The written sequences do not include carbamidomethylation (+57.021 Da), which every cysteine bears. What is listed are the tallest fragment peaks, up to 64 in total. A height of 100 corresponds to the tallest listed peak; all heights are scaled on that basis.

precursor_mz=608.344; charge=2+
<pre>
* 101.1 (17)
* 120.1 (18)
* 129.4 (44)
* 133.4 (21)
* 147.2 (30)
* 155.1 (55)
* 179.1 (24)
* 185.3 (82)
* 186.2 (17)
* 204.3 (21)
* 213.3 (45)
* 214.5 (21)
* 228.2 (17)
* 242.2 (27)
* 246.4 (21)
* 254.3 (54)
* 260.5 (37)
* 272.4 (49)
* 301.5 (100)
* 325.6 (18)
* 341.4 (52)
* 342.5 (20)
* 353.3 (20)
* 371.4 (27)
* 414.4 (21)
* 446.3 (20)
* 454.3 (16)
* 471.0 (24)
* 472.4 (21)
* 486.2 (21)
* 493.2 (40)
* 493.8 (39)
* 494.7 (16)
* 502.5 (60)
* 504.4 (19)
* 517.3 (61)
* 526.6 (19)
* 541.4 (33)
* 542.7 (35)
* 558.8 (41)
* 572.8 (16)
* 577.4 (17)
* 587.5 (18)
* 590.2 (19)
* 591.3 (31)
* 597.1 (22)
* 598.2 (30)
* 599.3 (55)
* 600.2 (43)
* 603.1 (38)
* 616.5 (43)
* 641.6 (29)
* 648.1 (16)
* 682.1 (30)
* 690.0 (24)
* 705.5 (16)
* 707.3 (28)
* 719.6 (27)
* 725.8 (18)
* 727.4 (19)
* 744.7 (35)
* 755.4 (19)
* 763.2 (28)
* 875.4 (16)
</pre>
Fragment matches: 147.2 y1 | 260.5 y2 | 446.3 y4 | 517.3 y5 | 616.5 y6 | 744.7 y7 | 875.4 y8 | 502.5 y9++ | 558.8 y10++ | 213.3 b2 | 341.4 b3 | 472.4 b4 | 371.4 y3-H2O | 454.3 b4-H2O | 185.3 a2 | 599.3 precursor-H2O++
Best hit: VLQMQVAGELK (high)
Chemical formula: C53H94N14O16S | Theoretical neutral mass: 1214.6693 Da | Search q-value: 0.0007 | Precursor neutral mass: 1214.673 Da | Residues the ladder does not order: G8-E9

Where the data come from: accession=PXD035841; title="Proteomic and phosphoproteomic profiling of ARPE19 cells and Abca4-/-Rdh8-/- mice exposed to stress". Organisms in this study: Homo sapiens and Mus musculus. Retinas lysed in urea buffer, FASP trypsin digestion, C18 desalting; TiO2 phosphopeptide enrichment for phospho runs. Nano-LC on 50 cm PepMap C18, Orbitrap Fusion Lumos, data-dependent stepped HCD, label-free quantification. Sample details: genotype: Abca4-/-Rdh8-/- double knockout; material: retina. Digestion enzyme: trypsin. The mass spectrometer used was Orbitrap Fusion Lumos, with HCD as the fragmentation method. Fragment m/z values are accurate only to about 0.5.